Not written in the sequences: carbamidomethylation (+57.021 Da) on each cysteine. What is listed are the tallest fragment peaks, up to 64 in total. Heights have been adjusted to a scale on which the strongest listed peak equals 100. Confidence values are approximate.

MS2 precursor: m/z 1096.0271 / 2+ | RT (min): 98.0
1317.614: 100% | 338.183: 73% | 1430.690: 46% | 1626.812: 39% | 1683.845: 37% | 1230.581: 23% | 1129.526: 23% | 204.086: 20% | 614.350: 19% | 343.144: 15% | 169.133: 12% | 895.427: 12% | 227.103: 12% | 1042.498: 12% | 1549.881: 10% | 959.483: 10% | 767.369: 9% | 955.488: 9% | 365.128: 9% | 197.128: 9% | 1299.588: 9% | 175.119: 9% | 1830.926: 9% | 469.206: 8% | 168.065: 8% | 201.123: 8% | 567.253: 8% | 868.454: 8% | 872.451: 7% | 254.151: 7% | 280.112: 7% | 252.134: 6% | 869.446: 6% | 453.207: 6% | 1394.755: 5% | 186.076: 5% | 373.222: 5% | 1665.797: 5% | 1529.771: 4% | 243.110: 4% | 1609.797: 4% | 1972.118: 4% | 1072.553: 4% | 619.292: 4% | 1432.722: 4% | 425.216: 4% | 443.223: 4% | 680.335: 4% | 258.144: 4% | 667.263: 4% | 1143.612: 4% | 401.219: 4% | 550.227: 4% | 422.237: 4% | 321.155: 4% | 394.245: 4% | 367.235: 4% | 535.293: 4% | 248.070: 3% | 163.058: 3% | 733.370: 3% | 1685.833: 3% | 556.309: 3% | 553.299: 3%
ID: LSCFGPVISTSFQSINDYR (confidence 0.99)
PTMs: only the fixed ones; Formula: C97H147N25O31S; Calculated mass: 2190.0416 Da; Share of listed intensity explained: 70%; Cleavages seen: 17 of 18; Order taken from the database: L1-S2
Explained peaks:
y1+	175.12
y2+	338.18
y3+	453.21
y4+	567.25
y5+	680.34
y6+	767.37
y7+	895.43
y8+	1042.50
y9+	1129.53
y10+	1230.58
y11+	1317.61
y12+	1430.69
y13+	1529.77
y14+	1626.81
y15+	1683.85
y16+	1830.93
b2+	201.12
y2-NH3+	321.16
y4-NH3+	550.23
y11-H2O+	1299.59
y14-NH3+	1609.80
b3-H2O+	343.14
internal-PV-CO	169.13
internal-PV	197.13
internal-SC	248.07
internal-GPV	254.15
internal-CFG	365.13
internal-GPVI	367.24
internal-FGPV	401.22
internal-QSIN	443.22

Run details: Experimental condition: organism: Cuerna striata; material: spermatostyles (pooled from several males); extract: SDS-PAGE gel slice, in-gel tryptic digest; fraction: gel slice 2. The protein sample was treated with trypsin for digestion. These spectra were measured on Orbitrap Fusion Lumos.